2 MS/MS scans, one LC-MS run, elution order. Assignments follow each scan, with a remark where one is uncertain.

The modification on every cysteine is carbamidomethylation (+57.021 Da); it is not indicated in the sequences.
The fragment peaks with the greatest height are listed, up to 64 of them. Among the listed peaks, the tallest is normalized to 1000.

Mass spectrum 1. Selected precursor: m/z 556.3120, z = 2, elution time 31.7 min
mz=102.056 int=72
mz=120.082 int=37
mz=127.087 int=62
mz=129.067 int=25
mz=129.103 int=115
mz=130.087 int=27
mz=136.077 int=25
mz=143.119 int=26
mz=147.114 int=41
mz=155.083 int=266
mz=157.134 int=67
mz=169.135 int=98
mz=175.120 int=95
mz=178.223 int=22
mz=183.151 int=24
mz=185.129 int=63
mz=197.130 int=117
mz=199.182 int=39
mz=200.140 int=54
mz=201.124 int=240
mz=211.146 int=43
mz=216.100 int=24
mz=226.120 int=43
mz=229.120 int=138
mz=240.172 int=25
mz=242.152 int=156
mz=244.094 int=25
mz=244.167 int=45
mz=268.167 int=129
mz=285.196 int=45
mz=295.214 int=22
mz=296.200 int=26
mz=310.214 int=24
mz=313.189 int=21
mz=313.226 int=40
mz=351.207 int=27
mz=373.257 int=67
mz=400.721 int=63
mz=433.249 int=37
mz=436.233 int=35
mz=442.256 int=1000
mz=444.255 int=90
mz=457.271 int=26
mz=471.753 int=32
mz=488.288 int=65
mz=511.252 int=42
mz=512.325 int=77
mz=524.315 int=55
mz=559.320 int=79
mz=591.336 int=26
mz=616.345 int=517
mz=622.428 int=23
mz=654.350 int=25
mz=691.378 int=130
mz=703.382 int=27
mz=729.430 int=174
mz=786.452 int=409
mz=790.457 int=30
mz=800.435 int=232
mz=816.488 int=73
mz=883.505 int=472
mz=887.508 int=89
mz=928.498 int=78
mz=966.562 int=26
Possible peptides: no reliable match

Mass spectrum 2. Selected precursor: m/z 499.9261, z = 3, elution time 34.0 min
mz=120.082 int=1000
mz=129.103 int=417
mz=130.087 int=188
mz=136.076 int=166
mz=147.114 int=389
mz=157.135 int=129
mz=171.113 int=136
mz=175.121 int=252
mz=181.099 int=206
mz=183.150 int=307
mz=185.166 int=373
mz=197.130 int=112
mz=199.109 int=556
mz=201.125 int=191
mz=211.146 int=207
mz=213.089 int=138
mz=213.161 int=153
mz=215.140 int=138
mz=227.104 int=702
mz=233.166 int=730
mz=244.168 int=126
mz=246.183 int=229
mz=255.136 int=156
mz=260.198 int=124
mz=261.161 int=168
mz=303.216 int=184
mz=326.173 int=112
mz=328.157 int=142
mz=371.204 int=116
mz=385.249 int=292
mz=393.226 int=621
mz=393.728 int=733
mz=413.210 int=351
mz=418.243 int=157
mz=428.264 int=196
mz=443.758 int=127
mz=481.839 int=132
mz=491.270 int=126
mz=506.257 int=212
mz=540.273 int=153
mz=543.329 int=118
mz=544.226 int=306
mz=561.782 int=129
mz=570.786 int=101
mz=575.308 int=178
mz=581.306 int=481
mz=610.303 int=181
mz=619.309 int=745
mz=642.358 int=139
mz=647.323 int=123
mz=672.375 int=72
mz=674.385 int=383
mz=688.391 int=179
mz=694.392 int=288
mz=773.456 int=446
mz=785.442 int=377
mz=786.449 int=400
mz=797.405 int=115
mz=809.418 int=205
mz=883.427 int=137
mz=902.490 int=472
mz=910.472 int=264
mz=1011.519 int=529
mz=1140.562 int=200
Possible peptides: no confident match

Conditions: Conditions of this sample: run type: standard; material: synthetic tryptic peptide pool. The measurements used Orbitrap Fusion ETD as the mass spectrometer and HCD for fragmentation. Origin: chemical peptide synthesis.